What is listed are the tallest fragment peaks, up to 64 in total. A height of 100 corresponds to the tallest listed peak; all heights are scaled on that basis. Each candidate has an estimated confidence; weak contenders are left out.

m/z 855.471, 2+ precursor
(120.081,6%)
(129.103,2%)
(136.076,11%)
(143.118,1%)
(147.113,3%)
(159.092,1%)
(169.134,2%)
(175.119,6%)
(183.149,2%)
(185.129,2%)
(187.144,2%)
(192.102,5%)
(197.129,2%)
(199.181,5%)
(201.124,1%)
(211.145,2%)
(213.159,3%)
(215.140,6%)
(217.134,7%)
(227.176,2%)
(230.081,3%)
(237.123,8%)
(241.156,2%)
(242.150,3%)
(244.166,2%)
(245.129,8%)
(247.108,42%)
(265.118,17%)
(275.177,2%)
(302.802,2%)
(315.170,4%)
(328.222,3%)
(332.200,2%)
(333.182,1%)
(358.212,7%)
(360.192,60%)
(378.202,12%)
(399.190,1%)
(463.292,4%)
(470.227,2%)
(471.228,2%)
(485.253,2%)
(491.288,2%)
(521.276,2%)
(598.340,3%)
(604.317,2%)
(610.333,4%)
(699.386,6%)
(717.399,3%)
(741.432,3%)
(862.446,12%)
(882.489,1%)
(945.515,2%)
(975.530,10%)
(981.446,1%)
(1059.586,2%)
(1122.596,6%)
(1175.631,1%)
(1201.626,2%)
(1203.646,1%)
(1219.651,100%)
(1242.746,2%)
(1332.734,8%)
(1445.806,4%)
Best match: YTLLPFLYTLFYR
Probability correct: 99%
Modified residues: none | Chemical formula: C88H124N16O19 | Share of listed intensity explained: 85% | Bond coverage: 10 of 12 | Protein match: Sucrase-isomaltase, intestinal (Sis, F8VQM5) | Neutral mass: 1708.927 Da
Peak annotations: y1 175.12, y3 485.25, y4 598.34, y5 699.39, y6 862.45, y7 975.53, y8 1122.60, y9 1219.65, y9 2+ 610.33, y10 1332.73, y11 1445.81, b2 265.12, b3 378.20, b4 491.29, y9-H2O 1201.63, b2-H2O 247.11, b3-H2O 360.19, b6-H2O 717.40, a2 237.12, a4 463.29, int LP-CO 183.15, int TL-CO 187.14, int TL-H2O 197.13, int LL-CO 199.18, int LP 211.15, int TL 215.14, int PF-CO 217.13, int LL 227.18, int PF 245.13, int TLL 328.22, int LPF 358.21, int PFLY 521.28, Imm-F 120.08, Imm-Y 136.08

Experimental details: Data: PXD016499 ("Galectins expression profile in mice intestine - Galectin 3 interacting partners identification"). Sample: Mus musculus. Cleaved with trypsin. The data were collected using HCD fragmentation.